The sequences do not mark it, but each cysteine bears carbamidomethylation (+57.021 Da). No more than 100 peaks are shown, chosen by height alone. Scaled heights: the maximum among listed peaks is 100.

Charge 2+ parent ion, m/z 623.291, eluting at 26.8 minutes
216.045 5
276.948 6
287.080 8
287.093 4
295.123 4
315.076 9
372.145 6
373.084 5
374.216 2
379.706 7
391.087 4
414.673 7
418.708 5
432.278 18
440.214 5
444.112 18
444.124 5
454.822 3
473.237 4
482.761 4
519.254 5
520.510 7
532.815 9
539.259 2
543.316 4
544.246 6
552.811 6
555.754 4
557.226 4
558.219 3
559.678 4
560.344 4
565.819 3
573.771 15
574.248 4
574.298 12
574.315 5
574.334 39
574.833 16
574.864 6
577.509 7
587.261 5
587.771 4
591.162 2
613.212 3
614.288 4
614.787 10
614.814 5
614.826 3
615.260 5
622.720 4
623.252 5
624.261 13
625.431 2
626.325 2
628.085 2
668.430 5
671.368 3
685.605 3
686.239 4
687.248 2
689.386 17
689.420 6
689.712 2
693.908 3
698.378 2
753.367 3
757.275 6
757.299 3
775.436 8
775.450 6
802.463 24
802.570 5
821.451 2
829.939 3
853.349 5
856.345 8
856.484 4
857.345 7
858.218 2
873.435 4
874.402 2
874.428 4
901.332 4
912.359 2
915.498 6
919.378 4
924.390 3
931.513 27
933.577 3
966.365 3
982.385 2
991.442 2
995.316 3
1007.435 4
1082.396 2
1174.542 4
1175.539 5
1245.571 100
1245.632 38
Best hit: AY[+79.9663]ELEQSVVK, high
Mods: phosphorylation on Y2 | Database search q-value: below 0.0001 | Protein match: Phosphorylase b kinase regulatory subunit alpha, skeletal muscle isoform (PHKA1, P46020) | Position in protein: 74-83 | Taxon: Homo sapiens | Precursor neutral mass: 1244.567 Da | Residues whose order the peaks leave open: V8-K10
Peak assignments:
ion	m/z
a2	287.08
b2	315.08
y4	432.28
b3	444.11
y5-17	543.32
y5	560.34
p-98^2	574.30
y9^2	587.77
p-18^2	614.29
p-17^2	614.79
y6-18	671.37
b5	686.24
b5 iso1	687.25
y6	689.39
y7	802.46
b7	901.33
y8	931.51
b8-18	982.39
y9	1174.54
y9 iso1	1175.54
p	1245.57

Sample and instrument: Organism of origin: Homo sapiens. The sample: strain: HEK293T; material: cell lysate; extract: TiO2 phosphopeptide enrichment. The enzyme used for digestion was trypsin.